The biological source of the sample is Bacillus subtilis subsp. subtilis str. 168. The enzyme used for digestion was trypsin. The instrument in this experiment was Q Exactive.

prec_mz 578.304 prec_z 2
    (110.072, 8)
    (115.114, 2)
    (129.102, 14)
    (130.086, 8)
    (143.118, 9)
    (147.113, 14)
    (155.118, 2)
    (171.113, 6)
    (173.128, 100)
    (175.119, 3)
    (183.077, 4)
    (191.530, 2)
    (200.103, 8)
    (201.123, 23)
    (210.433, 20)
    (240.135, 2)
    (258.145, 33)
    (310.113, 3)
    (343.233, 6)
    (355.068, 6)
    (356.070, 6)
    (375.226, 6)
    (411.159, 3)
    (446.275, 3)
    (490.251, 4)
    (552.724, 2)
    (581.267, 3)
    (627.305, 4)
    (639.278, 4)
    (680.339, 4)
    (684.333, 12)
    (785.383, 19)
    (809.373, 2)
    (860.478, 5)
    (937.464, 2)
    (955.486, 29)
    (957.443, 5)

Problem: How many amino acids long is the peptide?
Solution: Residue count: 11.

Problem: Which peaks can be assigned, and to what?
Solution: {"110.072": "imm. H", "129.102": "y1-H2O+", "130.086": "y1-NH3+", "143.118": "LG-CO internal", "147.113": "y1+", "171.113": "LG internal", "173.128": "a2+", "201.123": "b2+", "240.135": "b3-H2O+", "258.145": "b3+", "310.113": "GHD internal", "375.226": "y3+", "490.251": "y4+", "627.305": "y5+", "684.333": "y6+", "785.383": "y7+", "955.486": "y9+"}

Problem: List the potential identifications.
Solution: SLGLTGHDVEK
Confidence: near certain, 99%

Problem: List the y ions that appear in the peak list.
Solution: y1, y3, y4, y5, y6, y7 and y9.

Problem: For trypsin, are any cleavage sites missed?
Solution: The peptide contains none.

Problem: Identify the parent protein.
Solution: Arginine decarboxylase (speA, P21885), residues 331 to 341.